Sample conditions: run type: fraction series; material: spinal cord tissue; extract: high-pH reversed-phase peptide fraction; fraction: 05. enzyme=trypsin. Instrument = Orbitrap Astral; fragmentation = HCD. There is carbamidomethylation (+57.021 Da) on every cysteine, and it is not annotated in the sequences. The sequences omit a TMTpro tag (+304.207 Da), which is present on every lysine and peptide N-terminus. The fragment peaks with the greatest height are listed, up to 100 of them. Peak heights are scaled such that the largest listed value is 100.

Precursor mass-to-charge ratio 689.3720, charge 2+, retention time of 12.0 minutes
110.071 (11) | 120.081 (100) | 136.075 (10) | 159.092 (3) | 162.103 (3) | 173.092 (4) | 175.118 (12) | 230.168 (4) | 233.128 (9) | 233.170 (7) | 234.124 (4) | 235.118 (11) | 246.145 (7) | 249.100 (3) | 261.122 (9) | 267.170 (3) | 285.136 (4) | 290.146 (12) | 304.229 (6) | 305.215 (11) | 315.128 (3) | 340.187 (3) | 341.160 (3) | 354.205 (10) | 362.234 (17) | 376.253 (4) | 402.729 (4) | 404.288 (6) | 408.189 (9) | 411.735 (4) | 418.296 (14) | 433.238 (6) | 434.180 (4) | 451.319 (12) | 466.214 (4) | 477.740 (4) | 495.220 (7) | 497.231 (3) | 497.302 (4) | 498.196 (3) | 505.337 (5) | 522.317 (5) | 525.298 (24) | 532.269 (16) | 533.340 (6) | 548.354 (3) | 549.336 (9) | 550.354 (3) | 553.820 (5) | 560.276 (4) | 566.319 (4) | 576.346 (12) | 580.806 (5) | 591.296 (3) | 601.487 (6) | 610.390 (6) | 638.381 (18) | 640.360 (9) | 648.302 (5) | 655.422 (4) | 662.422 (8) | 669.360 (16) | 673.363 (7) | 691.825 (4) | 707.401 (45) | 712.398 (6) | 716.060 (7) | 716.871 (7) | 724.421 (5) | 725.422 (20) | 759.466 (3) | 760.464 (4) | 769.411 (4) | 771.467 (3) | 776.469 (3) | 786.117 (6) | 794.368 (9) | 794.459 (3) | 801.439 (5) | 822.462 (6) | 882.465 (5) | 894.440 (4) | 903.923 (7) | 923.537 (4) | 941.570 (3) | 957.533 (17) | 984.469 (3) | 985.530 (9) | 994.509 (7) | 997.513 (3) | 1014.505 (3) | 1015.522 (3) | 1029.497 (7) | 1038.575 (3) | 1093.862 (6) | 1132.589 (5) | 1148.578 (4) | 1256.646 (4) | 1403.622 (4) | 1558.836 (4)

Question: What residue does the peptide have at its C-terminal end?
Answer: N, that is, asparagine.

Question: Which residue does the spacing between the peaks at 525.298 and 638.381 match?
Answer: The residue mass of leucine or isoleucine (L/I) is 113.084, which matches the gap of 113.083.

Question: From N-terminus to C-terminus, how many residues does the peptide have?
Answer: It contains 9 residues.

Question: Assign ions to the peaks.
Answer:
* 246.145 = y2
* 362.234 = b1
* 525.298 = b2
* 638.381 = b3
* 725.422 = b4
* 822.462 = b5
* 985.530 = b6
* 1132.589 = b7
* 707.401 = b4-H2O
* 497.302 = a2
* 610.390 = a3
* 957.533 = a6
* 408.189 = internal PYF
* 495.220 = internal SPYF
* 120.081 = imm(F)
* 136.075 = imm(Y)
* 305.215 = whole tag

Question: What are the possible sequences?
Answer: GYISPYFIN
Estimated confidence: 99%